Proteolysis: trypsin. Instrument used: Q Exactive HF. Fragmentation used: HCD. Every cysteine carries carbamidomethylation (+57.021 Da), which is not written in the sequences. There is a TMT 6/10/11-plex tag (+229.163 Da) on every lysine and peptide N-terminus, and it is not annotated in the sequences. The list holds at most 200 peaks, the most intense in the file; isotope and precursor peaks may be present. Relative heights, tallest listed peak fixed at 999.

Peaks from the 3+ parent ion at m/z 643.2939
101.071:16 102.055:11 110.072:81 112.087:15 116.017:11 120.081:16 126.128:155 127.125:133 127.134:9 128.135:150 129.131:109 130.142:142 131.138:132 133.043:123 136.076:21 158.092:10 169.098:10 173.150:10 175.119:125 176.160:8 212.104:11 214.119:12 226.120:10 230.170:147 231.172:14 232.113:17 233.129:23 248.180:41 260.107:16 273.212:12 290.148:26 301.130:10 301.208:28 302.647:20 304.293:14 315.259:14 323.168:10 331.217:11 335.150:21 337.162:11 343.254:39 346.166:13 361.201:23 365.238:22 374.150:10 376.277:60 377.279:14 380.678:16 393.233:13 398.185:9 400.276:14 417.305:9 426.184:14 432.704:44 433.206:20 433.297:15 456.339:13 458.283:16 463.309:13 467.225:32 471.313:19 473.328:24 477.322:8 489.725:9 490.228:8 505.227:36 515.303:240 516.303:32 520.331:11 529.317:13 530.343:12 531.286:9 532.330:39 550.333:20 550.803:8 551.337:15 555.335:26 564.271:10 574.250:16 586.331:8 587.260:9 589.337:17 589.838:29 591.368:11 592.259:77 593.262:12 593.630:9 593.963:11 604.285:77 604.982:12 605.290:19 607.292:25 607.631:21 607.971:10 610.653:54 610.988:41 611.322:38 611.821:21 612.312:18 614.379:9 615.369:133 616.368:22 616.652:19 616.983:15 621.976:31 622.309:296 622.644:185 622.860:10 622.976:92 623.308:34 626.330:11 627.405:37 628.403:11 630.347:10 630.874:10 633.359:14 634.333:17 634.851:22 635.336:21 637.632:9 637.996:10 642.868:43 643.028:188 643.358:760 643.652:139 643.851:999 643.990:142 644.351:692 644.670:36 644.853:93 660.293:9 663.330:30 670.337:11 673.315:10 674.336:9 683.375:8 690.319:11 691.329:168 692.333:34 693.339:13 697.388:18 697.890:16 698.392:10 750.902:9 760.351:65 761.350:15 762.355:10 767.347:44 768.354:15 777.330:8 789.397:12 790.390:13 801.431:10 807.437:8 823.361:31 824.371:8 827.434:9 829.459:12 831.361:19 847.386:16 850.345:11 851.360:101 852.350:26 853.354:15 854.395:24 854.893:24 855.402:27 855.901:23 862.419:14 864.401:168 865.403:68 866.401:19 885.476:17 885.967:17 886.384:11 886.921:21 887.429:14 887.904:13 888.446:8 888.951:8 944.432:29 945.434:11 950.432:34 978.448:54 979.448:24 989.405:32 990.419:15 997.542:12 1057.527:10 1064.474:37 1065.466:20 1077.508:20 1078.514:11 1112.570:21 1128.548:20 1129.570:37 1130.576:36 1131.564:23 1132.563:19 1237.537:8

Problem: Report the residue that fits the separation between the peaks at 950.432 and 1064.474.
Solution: The residue mass of asparagine (N) is 114.043, which matches the gap of 114.042.

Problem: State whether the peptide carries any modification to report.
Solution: Modifications to report: none.

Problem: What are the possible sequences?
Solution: CDSVCVNPYHYER, probability 99%

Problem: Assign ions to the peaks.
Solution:
| m/z | ion |
|---|---|
| 102.055 | immonium E |
| 110.072 | immonium H |
| 112.087 | immonium R-NH3 |
| 126.128 | reporter |
| 127.125 | reporter |
| 127.134 | reporter |
| 128.135 | reporter |
| 129.131 | reporter |
| 130.142 | reporter |
| 131.138 | reporter |
| 133.043 | immonium C(cam) |
| 136.076 | immonium Y |
| 158.092 | y1-NH3 |
| 175.119 | y1 |
| 230.170 | cleaved tag |
| 231.172 | cleaved tag iso1 |
| 302.647 | y4^2 |
| 374.150 | internal CVN |
| 398.185 | internal PYH |
| 432.704 | y6^2 |
| 433.206 | y6^2 iso1 |
| 467.225 | y3 |
| 489.725 | y7^2 |
| 490.228 | y7^2 iso1 |
| 505.227 | b2 |
| 564.271 | a3 |
| 574.250 | b3-H2O |
| 587.260 | y4-NH3 |
| 592.259 | b3 |
| 593.262 | b3 iso1 |
| 604.285 | y4 |
| 605.290 | y4 iso1 |
| 660.293 | y10-NH3^2 |
| 663.330 | a4 |
| 673.315 | b4-H2O |
| 691.329 | b4 |
| 692.333 | b4 iso1 |
| 693.339 | b4 iso2 |
| 767.347 | y5 |
| 768.354 | y5 iso1 |
| 823.361 | a5 |
| 824.371 | a5 iso1 |
| 851.360 | b5 |
| 864.401 | y6 |
| 865.403 | y6 iso1 |
| 866.401 | y6 iso2 |
| 950.432 | b6 |
| 978.448 | y7 |
| 979.448 | y7 iso1 |
| 1064.474 | b7 |
| 1077.508 | y8 |
| 1078.514 | y8 iso1 |
| 1237.537 | y9 |